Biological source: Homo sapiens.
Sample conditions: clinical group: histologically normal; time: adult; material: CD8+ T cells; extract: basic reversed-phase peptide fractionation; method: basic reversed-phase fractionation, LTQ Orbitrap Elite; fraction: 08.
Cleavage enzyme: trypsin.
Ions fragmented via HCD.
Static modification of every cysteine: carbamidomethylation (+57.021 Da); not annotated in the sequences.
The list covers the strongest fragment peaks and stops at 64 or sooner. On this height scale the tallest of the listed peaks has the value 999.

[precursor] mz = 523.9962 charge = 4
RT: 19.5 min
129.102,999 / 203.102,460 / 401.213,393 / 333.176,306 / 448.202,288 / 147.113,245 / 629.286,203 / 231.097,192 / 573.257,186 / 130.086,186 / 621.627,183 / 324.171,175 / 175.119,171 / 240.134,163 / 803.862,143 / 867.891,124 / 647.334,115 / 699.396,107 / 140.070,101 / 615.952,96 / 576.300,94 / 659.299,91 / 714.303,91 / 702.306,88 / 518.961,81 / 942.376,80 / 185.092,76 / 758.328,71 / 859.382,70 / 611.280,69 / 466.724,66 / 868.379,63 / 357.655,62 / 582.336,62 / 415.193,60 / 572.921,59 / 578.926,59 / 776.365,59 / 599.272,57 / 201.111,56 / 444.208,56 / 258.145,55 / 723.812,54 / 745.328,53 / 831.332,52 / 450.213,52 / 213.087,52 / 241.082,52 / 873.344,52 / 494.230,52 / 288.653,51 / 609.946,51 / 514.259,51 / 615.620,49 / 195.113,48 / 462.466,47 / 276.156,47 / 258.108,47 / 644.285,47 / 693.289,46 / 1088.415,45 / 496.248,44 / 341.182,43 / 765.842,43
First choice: TEKQEEDRATEEAKN[Deamidated]GEK (prob. 0.99)
Modified residues: deamidation on N15 | Calculated mass: 2091.9556 Da | Precursor error: +0.0 ppm | Protein match: CapZ-interacting protein (RCSD1, Q6JBY9) | Protein positions: 246-263 | Organism: Homo sapiens
Fragment ions:
129.102,999 y1-H2O / 203.102,460 a2 / 401.213,393 ? / 333.176,306 y3 / 448.202,288 y4 / 147.113,245 y1 / 629.286,203 ? / 231.097,192 b2 / 573.257,186 ? / 130.086,186 y1-NH3 / 621.627,183 y16^3 / 324.171,175 y6^2 / 175.119,171 ? / 240.134,163 ? / 803.862,143 y14^2 / 867.891,124 y15^2 / 647.334,115 y6 / 699.396,107 ? / 140.070,101 ? / 615.952,96 ? / 576.300,94 y5 / 659.299,91 b11^2 / 714.303,91 ? / 702.306,88 ? / 518.961,81 ? / 942.376,80 ? / 185.092,76 ? / 758.328,71 ? / 859.382,70 y15-NH3^2 / 611.280,69 ? / 466.724,66 ? / 868.379,63 ? / 357.655,62 ? / 582.336,62 ? / 415.193,60 ? / 572.921,59 ? / 578.926,59 y15^3 / 776.365,59 ? / 599.272,57 b5-NH3 / 201.111,56 ? / 444.208,56 y8-H2O^2 / 258.145,55 y2-H2O / 723.812,54 b12^2 / 745.328,53 b6 / 831.332,52 ? / 450.213,52 y12^3 / 213.087,52 b2-H2O / 241.082,52 ? / 873.344,52 ? / 494.230,52 ? / 288.653,51 y5^2 / 609.946,51 ? / 514.259,51 ? / 615.620,49 ? / 195.113,48 ? / 462.466,47 ? / 276.156,47 y2 / 258.108,47 int. QE / 644.285,47 ? / 693.289,46 ? / 1088.415,45 ? / 496.248,44 ? / 341.182,43 b3-H2O / 765.842,43 ?